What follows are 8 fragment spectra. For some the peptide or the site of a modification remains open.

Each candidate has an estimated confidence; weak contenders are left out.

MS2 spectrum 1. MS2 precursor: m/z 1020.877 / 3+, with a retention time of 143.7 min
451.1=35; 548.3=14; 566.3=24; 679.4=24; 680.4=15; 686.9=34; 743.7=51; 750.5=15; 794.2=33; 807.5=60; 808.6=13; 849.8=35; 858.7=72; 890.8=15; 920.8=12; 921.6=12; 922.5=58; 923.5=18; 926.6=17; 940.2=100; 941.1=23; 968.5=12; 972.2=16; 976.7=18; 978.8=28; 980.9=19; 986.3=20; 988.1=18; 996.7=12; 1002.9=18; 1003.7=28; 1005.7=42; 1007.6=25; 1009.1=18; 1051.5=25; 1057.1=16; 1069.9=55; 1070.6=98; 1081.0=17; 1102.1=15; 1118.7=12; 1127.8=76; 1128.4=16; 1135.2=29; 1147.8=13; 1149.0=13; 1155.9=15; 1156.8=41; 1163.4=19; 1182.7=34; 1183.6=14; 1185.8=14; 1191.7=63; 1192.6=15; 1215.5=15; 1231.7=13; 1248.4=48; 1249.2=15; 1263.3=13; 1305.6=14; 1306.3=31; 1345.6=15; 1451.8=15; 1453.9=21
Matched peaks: y2-18 at 548.3; y2 at 566.3; y3 at 679.4; b6^2+ at 686.9; b7^2+ at 743.7; y4 at 750.5; b8^2+ at 794.2; y5 at 807.5; y5 M+1 at 808.6; b9^2+ at 858.7; y6 at 922.5; y6 M+1 at 923.5; b10^2+ at 940.2; b11-18^2+ at 996.7; b11^2+ at 1005.7; y7 at 1051.5; b12^2+ at 1069.9; y16^2+ at 1081.0; b13-18^2+ at 1118.7; b13^2+ at 1127.8; b14^2+ at 1155.9; y8 at 1182.7; y8 M+1 at 1183.6; b15^2+ at 1191.7; a5 at 1231.7; b16^2+ at 1248.4; b17^2+ at 1305.6; y9 at 1345.6
Rank 1: [TMTpro]-YK[TMTpro]PMMIITEYMEN[Deamidated]GALDK[TMTpro]
How sure: very strong
Monoisotopic mass: 3059.6203 Da | Matched intensity: 55% | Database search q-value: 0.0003

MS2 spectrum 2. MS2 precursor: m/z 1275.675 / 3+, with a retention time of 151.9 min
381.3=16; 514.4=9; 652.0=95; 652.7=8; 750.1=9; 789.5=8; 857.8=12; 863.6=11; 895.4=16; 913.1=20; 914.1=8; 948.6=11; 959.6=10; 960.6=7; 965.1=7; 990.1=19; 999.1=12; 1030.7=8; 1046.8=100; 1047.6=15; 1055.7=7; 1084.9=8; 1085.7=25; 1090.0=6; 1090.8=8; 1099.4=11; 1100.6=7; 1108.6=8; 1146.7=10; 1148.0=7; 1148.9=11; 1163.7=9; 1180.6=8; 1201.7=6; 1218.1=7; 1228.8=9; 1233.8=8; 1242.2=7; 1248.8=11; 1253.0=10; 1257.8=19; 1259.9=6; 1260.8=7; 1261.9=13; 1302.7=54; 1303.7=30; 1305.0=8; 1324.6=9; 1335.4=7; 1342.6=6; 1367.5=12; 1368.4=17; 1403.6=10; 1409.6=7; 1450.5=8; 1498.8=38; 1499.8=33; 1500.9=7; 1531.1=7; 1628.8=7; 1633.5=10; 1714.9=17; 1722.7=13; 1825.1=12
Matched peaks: y4 at 514.4; y12^2+ at 652.0; y14^2+ at 750.1; y16^2+ at 857.8; b12^2+ at 863.6; b13^2+ at 913.1; b14^2+ at 948.6; b6 at 959.6; b6 M+1 at 960.6; y18^2+ at 965.1; b15^2+ at 999.1; b7 at 1030.7; b16-18^2+ at 1046.8; b16^2+ at 1055.7; b17-18^2+ at 1090.0; b17^2+ at 1099.4; y10 at 1108.6; b18^2+ at 1163.7; y23^2+ or b20-18^2+ at 1253.0; b20^2+ at 1261.9; y12 at 1302.7; y12 M+1 at 1303.7; y14 at 1498.8; y14 M+1 at 1499.8; y16 at 1714.9; b13 at 1825.1
Rank 1: [TMTpro]-LVSELIAC[Carbamidomethyl]EQDYVATLSEPVPPPGPELTPELR as its M+1 isotope
How sure: strong
Monoisotopic mass: 3822.9926 Da | Matched intensity: 59% | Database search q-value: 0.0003

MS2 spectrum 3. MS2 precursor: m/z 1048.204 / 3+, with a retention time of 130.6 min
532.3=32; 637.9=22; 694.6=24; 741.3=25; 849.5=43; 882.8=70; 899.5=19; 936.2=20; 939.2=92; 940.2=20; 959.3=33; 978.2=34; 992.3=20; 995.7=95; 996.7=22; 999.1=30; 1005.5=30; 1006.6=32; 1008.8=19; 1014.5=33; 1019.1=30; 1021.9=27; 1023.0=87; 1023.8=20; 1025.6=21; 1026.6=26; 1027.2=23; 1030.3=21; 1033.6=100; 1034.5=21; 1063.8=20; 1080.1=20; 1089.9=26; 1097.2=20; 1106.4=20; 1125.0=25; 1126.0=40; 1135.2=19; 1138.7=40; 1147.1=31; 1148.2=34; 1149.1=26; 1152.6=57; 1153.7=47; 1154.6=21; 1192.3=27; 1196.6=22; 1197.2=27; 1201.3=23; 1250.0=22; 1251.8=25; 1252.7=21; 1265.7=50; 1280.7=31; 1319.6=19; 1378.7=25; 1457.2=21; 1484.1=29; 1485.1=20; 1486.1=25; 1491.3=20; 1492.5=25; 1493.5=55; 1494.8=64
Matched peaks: b5^2+ at 637.9; b6^2+ at 694.6; y7 at 849.5; b9^2+ or b2-18 at 882.8; b10^2+ at 939.2; b11^2+ at 995.7; b3 at 1063.8; b13^2+ at 1089.9; b14^2+ at 1147.1; y10 at 1152.6; y10 M+1 at 1153.7; y11 at 1265.7; y12 at 1378.7
Rank 1: [TMTpro]-YK[TMTpro]YPNISC[Carbamidomethyl]ELLTSDVSQMNDR as its M+1 isotope
How sure: strong
Monoisotopic mass: 3140.5768 Da | Matched intensity: 29%

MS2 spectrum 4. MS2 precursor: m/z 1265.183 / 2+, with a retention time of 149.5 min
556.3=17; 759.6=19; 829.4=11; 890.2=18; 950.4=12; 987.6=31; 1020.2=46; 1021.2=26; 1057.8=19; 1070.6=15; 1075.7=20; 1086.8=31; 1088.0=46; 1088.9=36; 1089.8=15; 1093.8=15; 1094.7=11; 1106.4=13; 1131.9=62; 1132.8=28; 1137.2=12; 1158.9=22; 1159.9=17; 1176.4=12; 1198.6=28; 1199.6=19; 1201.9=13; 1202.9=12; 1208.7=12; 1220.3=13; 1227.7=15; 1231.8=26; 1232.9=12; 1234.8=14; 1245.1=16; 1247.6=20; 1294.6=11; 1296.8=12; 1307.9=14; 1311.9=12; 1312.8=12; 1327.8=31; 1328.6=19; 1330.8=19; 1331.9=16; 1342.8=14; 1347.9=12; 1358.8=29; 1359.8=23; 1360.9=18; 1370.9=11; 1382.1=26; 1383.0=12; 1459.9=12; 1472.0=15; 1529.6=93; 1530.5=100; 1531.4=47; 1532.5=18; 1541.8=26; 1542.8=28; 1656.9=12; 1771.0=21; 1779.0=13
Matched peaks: y6 at 556.3; b5 at 759.6; y9 at 829.4; b7 at 987.6; y11 or b8-18 at 1070.6; y13 at 1198.6; y13 M+1 at 1199.6; b9 at 1201.9; b9 M+1 at 1202.9; y14 at 1327.8; y14 M+1 at 1328.6; b10 at 1330.8; b10 M+1 at 1331.9; b11-17 at 1370.9; y16 at 1541.8; y16 M+1 at 1542.8; y17 at 1656.9; b15 at 1771.0
Rank 1: [TMTpro]-VGQAVLDTLEGALQASDAAAPAR as its M+1 isotope
How sure: strong
Monoisotopic mass: 2527.3567 Da | Matched intensity: 24% | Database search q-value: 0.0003

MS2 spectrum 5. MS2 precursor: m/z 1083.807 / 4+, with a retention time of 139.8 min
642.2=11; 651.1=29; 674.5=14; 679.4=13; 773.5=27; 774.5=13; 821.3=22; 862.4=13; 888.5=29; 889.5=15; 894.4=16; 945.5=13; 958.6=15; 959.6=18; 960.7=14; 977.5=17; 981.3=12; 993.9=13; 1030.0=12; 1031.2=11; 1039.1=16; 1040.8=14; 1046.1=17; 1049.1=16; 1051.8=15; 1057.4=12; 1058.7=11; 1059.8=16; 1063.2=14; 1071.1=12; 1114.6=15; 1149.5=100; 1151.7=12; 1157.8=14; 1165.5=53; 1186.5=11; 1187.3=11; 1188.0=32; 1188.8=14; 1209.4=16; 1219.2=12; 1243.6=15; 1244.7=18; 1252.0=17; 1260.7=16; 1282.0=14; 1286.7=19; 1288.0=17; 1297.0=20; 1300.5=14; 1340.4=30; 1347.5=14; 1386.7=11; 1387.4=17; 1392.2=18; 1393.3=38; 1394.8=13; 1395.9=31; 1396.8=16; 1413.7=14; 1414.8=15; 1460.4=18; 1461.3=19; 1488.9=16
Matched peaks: b3 at 674.5; b4 at 773.5; b4 M+1 at 774.5; y7 at 862.4; b5 at 888.5; b5 M+1 at 889.5; b6 at 945.5; y8 at 977.5; b7 at 1058.7; y9 at 1114.6; b17^2+ at 1151.7; b18^2+ at 1209.4; y10 or b9 at 1243.6; y19^2+ at 1260.7; b11-18 or b21^2+ at 1395.9; y12 at 1413.7; y12 M+1 at 1414.8; y23^2+ or b22^2+ at 1460.4; b23^2+ at 1488.9
Rank 1: [TMTpro]-LQQVN[Deamidated]GLGQGLIQSAGK[TMTpro]DC[Carbamidomethyl]DVQGLEHDMEEINAR
How sure: strong
Monoisotopic mass: 4331.1771 Da | Matched intensity: 27%

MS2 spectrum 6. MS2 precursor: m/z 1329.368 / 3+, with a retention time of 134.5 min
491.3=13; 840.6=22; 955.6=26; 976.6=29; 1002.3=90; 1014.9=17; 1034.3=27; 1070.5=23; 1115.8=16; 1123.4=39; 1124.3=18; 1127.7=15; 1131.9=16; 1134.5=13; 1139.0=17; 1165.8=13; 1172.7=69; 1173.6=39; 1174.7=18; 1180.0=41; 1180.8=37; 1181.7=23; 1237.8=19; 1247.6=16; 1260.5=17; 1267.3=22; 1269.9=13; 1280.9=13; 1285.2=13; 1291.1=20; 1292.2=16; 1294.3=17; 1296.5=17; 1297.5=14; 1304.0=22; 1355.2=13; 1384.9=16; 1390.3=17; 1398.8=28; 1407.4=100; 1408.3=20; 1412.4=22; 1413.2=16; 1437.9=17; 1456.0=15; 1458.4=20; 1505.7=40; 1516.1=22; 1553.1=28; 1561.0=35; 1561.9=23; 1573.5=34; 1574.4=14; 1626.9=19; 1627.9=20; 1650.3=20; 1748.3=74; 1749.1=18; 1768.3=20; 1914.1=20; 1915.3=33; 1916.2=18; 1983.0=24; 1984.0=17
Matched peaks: b2 at 491.3; y4 at 840.6; y5 at 955.6; b6 at 976.6; y12^2+ at 1002.3; y6 at 1070.5; y14^2+ at 1123.4; b8 at 1172.7; b8 M+1 at 1173.6; b10 at 1398.8; y19^2+ at 1407.4; y21^2+ at 1505.7; b23^2+ at 1573.5; b12 at 1626.9; b12 M+1 at 1627.9; y23^2+ at 1650.3; y25^2+ at 1748.3; b26^2+ at 1768.3
Rank 1: [TMTpro]-SVPVC[Carbamidomethyl]EPVPEIDN[Deamidated]IEPSSNK[TMTpro]DDDFLEK[TMTpro]
How sure: weak
Close rivals: [TMTpro]-SVPVC[Carbamidomethyl]EPVPEIDNIEPSSNK[TMTpro]DDDFLEK[TMTpro] as its M+1 isotope (very weak); [TMTpro]-SVPVC[Carbamidomethyl]EPVPEIDNIEPSSN[Deamidated]K[TMTpro]DDDFLEK[TMTpro] (very weak)
Either deamidation, or the instrument picked a heavier isotope.

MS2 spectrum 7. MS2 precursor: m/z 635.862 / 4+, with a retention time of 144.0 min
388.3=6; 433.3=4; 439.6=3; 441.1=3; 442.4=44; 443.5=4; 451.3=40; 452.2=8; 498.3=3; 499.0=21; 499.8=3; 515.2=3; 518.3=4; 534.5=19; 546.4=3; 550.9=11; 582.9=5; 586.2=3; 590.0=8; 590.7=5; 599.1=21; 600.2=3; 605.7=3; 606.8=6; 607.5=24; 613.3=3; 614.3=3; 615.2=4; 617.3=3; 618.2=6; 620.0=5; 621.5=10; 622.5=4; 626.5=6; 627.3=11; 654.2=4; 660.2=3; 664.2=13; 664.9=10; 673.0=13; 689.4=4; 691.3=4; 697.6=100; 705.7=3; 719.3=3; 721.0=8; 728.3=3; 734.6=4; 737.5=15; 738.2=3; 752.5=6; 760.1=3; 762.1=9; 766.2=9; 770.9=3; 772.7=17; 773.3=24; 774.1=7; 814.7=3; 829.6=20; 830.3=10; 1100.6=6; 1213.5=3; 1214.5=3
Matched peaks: y2^2+ at 442.4; y1 at 451.3; y1 M+1 at 452.2; y3^2+ or y8-18^3+ at 499.0; y4^2+ at 534.5; b7^2+ at 550.9; y5^2+ at 599.1; b8^2+ at 607.5; b9^2+ at 673.0; y7^2+ at 721.0; b10^2+ at 737.5; b11^2+ at 773.3; b12^2+ at 829.6; b7 at 1100.6; b8 at 1213.5
Rank 1: [TMTpro]-SYLN[Deamidated]MDAIMEAIK[TMTpro]K[TMTpro]
How sure: strong
Monoisotopic mass: 2539.4212 Da | Matched intensity: 44% | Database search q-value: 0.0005

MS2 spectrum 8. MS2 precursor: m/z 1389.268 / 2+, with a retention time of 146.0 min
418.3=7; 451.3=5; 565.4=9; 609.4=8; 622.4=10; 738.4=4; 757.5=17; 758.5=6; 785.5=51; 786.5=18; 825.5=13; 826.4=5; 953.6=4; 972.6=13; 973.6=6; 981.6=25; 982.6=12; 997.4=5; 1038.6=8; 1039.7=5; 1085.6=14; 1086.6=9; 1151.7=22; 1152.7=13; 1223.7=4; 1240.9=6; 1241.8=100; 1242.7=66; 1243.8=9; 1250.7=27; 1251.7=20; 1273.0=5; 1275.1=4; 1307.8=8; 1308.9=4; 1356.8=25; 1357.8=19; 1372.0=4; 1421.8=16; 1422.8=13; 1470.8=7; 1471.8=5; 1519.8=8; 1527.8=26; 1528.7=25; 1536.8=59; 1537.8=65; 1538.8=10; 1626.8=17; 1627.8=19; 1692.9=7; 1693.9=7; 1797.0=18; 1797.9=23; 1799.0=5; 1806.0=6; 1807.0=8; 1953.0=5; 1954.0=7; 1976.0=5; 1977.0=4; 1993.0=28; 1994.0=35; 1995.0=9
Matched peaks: b1 at 418.3; y1 at 451.3; b2 at 565.4; y3 at 609.4; b3 at 622.4; y4 at 738.4; a4 at 757.5; b4 at 785.5; b4 M+1 at 786.5; y5 at 825.5; y5 M+1 at 826.4; a6 at 953.6; y6 at 972.6; y6 M+1 at 973.6; b6 at 981.6; b6 M+1 at 982.6; b7 at 1038.6; b7 M+1 at 1039.7; y7 at 1085.6; y7 M+1 at 1086.6; b8 at 1151.7; b8 M+1 at 1152.7; y9-18 at 1223.7; y9 at 1241.8; y9 M+1 at 1242.7; b9 at 1250.7; b9 M+1 at 1251.7; b10 at 1307.8; b10 M+1 at 1308.9; y10 at 1356.8; y10 M+1 at 1357.8; b11 at 1421.8; b11 M+1 at 1422.8; y11 at 1470.8; y11 M+1 at 1471.8; b12-17 at 1519.8; y12 at 1527.8; y12 M+1 at 1528.7; b12 at 1536.8; b12 M+1 at 1537.8; y13 at 1626.8; y13 M+1 at 1627.8; b14 at 1692.9; b14 M+1 at 1693.9; y15 at 1797.0; y15 M+1 at 1797.9; b15 at 1806.0; b15 M+1 at 1807.0; b16 at 1953.0; b16 M+1 at 1954.0; y17-17 at 1976.0; y17-17 M+1 at 1977.0; y17 at 1993.0; y17 M+1 at 1994.0
Rank 1: [TMTpro]-IFGYPVGIVGNN[Deamidated]GVLFSESAK[TMTpro]
How sure: very strong
Monoisotopic mass: 2776.5297 Da | Matched intensity: 94% | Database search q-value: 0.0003

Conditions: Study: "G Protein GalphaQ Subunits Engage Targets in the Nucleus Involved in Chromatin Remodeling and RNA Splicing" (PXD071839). In terms of species, the sample is from Homo sapiens. Recorded for this sample: strain: HEK293A; material: cells; extract: streptavidin pulldown of biotinylated proteins; multiplexed conditions: Galphaq(Q209L)-TurboID, Galphaq(wild type)-TurboID, TurboID-CaaX control. Digestion: trypsin. Acquisition: CID on Orbitrap Fusion. Low-resolution MS/MS; allow 0.5 m/z on fragment masses.